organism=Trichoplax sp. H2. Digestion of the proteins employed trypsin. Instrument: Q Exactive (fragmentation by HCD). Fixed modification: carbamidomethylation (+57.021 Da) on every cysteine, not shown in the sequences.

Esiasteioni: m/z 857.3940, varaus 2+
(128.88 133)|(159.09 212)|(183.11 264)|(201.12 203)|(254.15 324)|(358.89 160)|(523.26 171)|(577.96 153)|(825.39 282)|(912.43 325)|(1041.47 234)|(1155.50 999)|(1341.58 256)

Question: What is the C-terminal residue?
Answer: Arginine, R.

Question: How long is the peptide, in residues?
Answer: Length: 15 residues.

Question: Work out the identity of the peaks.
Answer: 523.26 [y4], 825.39 [y7 +STN], 912.43 [y8 +S], 1041.47 [y9 +E], 1155.50 [y10 +N], 1341.58 [y11 +W], 201.12 [b2 +LS], 183.11 [b2-H2O], 254.15 [b3-H2O], 159.09 [imm W]

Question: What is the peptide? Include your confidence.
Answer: LSATWNESSTNSNFR
Confidence in the match: 0.99
Competing matches: n/a